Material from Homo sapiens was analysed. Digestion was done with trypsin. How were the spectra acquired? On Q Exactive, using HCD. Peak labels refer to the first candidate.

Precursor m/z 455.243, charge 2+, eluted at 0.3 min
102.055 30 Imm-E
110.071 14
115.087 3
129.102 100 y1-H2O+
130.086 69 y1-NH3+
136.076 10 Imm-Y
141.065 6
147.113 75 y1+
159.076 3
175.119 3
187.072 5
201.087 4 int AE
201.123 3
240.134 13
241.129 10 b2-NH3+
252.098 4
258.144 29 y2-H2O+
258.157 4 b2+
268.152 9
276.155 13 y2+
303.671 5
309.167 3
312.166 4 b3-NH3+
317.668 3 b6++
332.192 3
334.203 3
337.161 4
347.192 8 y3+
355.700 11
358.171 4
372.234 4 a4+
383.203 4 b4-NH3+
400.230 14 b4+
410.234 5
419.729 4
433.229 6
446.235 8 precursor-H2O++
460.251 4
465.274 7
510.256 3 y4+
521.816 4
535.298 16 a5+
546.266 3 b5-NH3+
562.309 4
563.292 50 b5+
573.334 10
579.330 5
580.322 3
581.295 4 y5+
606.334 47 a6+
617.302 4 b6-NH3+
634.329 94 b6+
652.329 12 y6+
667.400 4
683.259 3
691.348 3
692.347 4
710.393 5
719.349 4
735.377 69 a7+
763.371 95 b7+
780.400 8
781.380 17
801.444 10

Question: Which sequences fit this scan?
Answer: TRAAYAEK
Match confidence: secure, 99%

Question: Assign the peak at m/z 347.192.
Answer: Peak m/z 347.192 -> y3+: the last 3 residues (AEK), charge 1+.

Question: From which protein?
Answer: Glycerol-3-phosphate phosphatase (PGP, A6NDG6), residues 73 to 80.